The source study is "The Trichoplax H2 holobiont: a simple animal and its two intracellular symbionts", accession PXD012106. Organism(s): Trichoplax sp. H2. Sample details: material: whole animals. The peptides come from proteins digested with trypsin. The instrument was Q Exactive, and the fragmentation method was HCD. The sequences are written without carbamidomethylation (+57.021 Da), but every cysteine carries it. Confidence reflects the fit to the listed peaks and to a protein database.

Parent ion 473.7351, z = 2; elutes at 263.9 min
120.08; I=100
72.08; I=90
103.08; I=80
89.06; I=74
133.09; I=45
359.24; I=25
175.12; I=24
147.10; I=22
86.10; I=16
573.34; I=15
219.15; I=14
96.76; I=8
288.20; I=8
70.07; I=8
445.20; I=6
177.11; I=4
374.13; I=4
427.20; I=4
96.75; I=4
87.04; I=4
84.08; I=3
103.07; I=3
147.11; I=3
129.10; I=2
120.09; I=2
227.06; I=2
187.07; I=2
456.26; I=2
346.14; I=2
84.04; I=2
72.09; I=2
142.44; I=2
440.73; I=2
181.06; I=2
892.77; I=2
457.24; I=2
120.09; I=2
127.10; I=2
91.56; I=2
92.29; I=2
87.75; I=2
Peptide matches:
* (pyro)-QDFVDALR	99%
Modified residues: cyclisation to pyroglutamate on the N-terminus
Formula: C42H63N11O14
Explained intensity: 49%
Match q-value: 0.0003
From protein: Metallo-beta-lactamase domain-containing protein (TRIADDRAFT_37642, B3RTI2)
Precursor neutral mass: 945.456 Da
Residues the ladder does not order: Q1-D2, V4-D5
Marked peaks:
120.08; I=100 = immonium F
72.08; I=90 = immonium V
103.08; I=80 = ?
89.06; I=74 = ?
133.09; I=45 = ?
359.24; I=25 = y3
175.12; I=24 = y1
147.10; I=22 = ?
86.10; I=16 = immonium L/I
573.34; I=15 = y5
219.15; I=14 = ?
96.76; I=8 = ?
288.20; I=8 = y2
70.07; I=8 = ?
445.20; I=6 = ?
177.11; I=4 = ?
374.13; I=4 = b3
427.20; I=4 = ?
96.75; I=4 = ?
87.04; I=4 = ?
84.08; I=3 = ?
103.07; I=3 = ?
147.11; I=3 = ?
129.10; I=2 = ?
120.09; I=2 = ?
227.06; I=2 = b2
187.07; I=2 = internal-DA
456.26; I=2 = y4-H2O
346.14; I=2 = a3
84.04; I=2 = a1
72.09; I=2 = ?
142.44; I=2 = ?
440.73; I=2 = ?
181.06; I=2 = ?
892.77; I=2 = ?
457.24; I=2 = y4-NH3
120.09; I=2 = ?
127.10; I=2 = ?
91.56; I=2 = ?
92.29; I=2 = ?
87.75; I=2 = ?